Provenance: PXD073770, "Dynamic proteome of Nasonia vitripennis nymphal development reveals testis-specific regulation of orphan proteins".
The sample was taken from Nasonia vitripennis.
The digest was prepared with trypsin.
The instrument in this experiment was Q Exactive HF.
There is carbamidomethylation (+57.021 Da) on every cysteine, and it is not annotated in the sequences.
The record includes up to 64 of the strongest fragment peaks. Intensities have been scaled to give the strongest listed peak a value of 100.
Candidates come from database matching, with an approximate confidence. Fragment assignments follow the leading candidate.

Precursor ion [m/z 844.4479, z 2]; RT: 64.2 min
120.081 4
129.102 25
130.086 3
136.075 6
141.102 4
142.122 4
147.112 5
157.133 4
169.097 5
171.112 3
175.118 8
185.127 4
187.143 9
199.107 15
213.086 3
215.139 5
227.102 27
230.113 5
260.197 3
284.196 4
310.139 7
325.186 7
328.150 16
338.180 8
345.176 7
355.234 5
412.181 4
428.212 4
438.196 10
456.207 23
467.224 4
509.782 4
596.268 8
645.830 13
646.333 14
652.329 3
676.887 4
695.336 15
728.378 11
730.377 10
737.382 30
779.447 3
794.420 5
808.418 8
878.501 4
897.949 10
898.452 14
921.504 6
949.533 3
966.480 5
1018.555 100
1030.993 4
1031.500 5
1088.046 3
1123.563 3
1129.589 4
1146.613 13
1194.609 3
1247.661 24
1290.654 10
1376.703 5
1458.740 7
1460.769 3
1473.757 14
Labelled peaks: 136.075 immonium Y; 171.112 int(TP-CO); 175.118 y(1); 187.143 a(2); 199.107 int(TP); 215.139 b(2); 227.102 int(PE); 230.113 int(TQ); 284.196 a(3); 310.139 int(TPE-H2O); 328.150 int(TPE); 338.180 y(2); 456.207 int(PETQ); 467.224 y(3); 509.782 y(8)^2; 596.268 y(4); 652.329 b(6)-H2O; 695.336 y(5); 728.378 y(12)-H2O^2; 737.382 y(12)^2; 808.418 y(6); 921.504 y(7); 1018.555 y(8); 1129.589 y(9)-NH3; 1146.613 y(9); 1247.661 y(10); 1376.703 y(11); 1473.757 y(12)
Best candidate: LTPETQPLIVEEYR
Assignment confidence: 99%
Precursor error: -0.9 ppm; Intensity explained: 63%; Precursor neutral mass: 1686.881 Da; Order taken from the database: L1-T2